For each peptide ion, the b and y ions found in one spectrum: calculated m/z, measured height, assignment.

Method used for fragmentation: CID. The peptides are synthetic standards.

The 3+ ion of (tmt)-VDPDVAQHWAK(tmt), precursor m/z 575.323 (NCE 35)
329.24	2	b1
376.28	28	y1
385.73	31	y4^2
444.27	62	b2
447.31	100	y2
449.76	5	y5^2
485.28	5	y6^2
534.81	60	y7^2
546.29	54	b8^2
633.39	92	y3
640.85	62	y9^2
656.35	66	b4
674.85	11	b10^2
698.36	3	y10^2
755.41	16	b5
770.45	21	y4
826.45	15	b6
898.51	2	y5
954.51	48	b7
1091.57	2	b8

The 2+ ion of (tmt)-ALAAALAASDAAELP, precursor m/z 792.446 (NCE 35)
485.33	17	b3
627.40	17	b5
740.49	67	b6
773.37	17	y8
811.52	67	b7
882.56	100	b8
969.59	33	b9
1084.62	33	b10
1155.66	33	b11
1226.69	17	b12
1355.74	50	b13

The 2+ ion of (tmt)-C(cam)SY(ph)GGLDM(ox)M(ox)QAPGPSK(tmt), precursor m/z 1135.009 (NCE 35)
376.28	4	y1
390.20	2	b1
463.31	1	y2
560.36	11	y3
617.38	7	y4
714.43	100	y5
720.26	2	b3
777.28	2	b4
785.47	17	y6
834.31	2	b5
896.90	3	y14^2
913.53	3	y7
947.39	7	b6
1060.57	5	y8
1062.42	57	b7
1207.60	19	y9
1209.45	4	b8
1322.63	4	y10
1356.49	4	b9
1484.55	8	b10
1492.73	12	y12
1549.76	3	y13
1555.58	39	b11
1709.66	3	b13
1879.82	1	y15

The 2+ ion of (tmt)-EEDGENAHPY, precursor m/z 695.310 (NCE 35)
279.13	36	y2
359.21	2	b1
416.19	4	y3
487.23	1	y4
488.26	16	b2
556.25	96	b8^2
601.27	4	y5
603.28	29	b3
604.77	19	b9^2
660.30	5	b4
787.34	15	y7
789.35	12	b5
902.36	2	y8
903.39	14	b6
974.43	100	b7
1031.41	1	y9
1111.49	70	b8

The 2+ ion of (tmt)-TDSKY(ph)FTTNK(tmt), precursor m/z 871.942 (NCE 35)
376.28	25	y1
452.70	3	b5^2
490.32	10	y2
526.24	2	b6^2
533.28	2	b3
541.76	3	y6^2
576.76	2	b7^2
591.37	13	y3
605.81	2	y7^2
627.29	5	b8^2
649.32	3	y8^2
661.37	8	b4
684.31	8	b9^2
692.41	14	y4
706.84	4	y9^2
839.48	100	y5
904.40	6	b5
1051.47	4	b6
1082.51	6	y6
1152.52	6	b7
1210.61	1	y7
1253.57	5	b8
1297.64	4	y8
1367.61	8	b9
1412.67	3	y9

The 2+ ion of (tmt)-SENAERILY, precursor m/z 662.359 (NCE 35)
295.17	5	y2
317.20	8	b1
446.24	20	b2
458.74	90	b6^2
515.28	36	b7^2
560.29	14	b3
564.35	31	y4
571.82	100	b8^2
631.32	27	b4
693.39	4	y5
760.37	39	b5
764.43	8	y6
878.47	27	y7
916.47	2	b6
1007.52	9	y8
1029.55	3	b7
1142.64	1	b8

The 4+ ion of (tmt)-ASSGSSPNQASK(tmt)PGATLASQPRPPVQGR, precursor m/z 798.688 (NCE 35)
230.14	4	y4^2
301.21	6	b1
327.19	2	y6^2
360.20	2	y3
388.24	4	b2
453.77	4	y8^2
459.27	2	y4
475.27	4	b3
517.80	4	y9^2
532.29	4	b4
561.31	2	y10^2
619.32	14	b5
653.37	33	y6
663.72	10	y17^3
692.73	20	y18^3
703.90	6	y13^2
706.36	25	b6
716.41	16	y19^3
759.10	18	y20^3
767.93	4	y15^2
780.92	55	b12^2
816.45	100	y16^2
829.45	27	b13^2
847.13	22	b22^3
858.48	10	y23^3
887.49	4	y24^3
893.48	2	b15^2
906.53	16	y8
917.45	4	b8
935.50	22	y26^3
944.00	8	b16^2
944.85	6	b25^3
964.51	51	y27^3
987.54	6	b26^3
995.08	6	y17^2
1000.54	16	b17^2
1006.54	41	b27^3
1036.06	6	b18^2
1038.60	24	y18^2
1045.51	4	b9
1074.12	14	y19^2
1079.58	4	b19^2
1116.55	4	b10
1143.61	10	b20^2
1203.58	4	b11
1243.69	4	y22^2
1402.75	2	y26^2

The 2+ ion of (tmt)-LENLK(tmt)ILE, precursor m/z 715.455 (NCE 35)
343.25	7	b1
472.30	14	b2
528.84	69	b5^2
585.39	74	b6^2
586.34	36	b3
641.93	100	b7^2
699.42	8	b4
731.49	8	y4
844.57	6	y5
958.61	15	y6
1056.68	1	b5
1087.66	13	y7

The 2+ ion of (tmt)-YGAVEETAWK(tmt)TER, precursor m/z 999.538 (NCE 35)
304.16	3	y2
393.23	39	b1
405.21	8	y3
450.26	44	b2
521.29	90	b3
560.82	6	y7^2
620.36	65	b4
625.34	10	y8^2
689.86	4	y9^2
739.40	6	y10^2
749.40	89	b5
762.47	38	y4
774.91	8	y11^2
797.44	35	b10^2
803.43	22	y12^2
847.96	17	b11^2
878.45	89	b6
912.48	65	b12^2
948.55	47	y5
979.49	29	b7
1019.58	38	y6
1050.53	29	b8
1120.63	100	y7
1236.61	15	b9
1249.67	86	y8
1378.72	82	y9
1477.78	43	y10
1548.82	22	y11
1593.87	14	b10
1605.84	69	y12
1694.92	3	b11
1823.96	49	b12

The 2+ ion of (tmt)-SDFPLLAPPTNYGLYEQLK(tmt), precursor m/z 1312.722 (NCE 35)
432.23	14	b2
579.30	14	b3
617.42	3	y3
676.35	6	b4
746.46	2	y4
789.43	23	b5
826.45	5	y12^2
902.52	43	b6
909.52	4	y5
973.56	69	b7
975.05	28	y15^2
1022.61	1	y6
1023.58	1	y16^2
1070.61	1	b8
1079.63	6	y7
1242.69	4	y8
1356.74	2	y9
1457.78	4	y10
1545.82	1	b12
1554.84	6	y11
1651.89	100	y12
1722.93	20	y13
1836.01	4	y14

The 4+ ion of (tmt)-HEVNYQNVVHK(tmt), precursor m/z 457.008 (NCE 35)
184.12	4	b1^2
248.64	23	b2^2
257.17	26	y2^2
275.84	6	y5^3
298.17	50	b3^2
306.71	10	y3^2
318.53	1	y6^3
355.20	49	b4^2
356.24	5	y4^2
367.23	31	b1
372.88	15	y7^3
376.28	21	y1
410.90	11	y8^3
413.26	25	y5^2
436.73	18	b5^2
443.92	9	y9^3
477.29	26	y6^2
483.92	8	b10^3
486.93	3	y10^3
496.27	33	b2
500.76	6	b6^2
513.33	47	y2
557.78	38	b7^2
558.82	73	y7^2
595.34	13	b3
607.31	38	b8^2
612.40	12	y3
615.84	100	y8^2
656.85	6	b9^2
665.38	11	y9^2
709.38	8	b4
729.90	1	y10^2
872.45	2	b5

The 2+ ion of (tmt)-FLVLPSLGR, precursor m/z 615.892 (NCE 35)
175.12	2	y1
232.14	2	y2
345.22	2	y3
377.24	51	b1
432.26	3	y4
490.32	55	b2
529.31	47	y5
589.39	77	b3
642.39	44	y6
702.48	100	b4
741.46	64	y7
799.53	1	b5
854.55	79	y8
886.56	18	b6
999.64	8	b7
1056.67	14	b8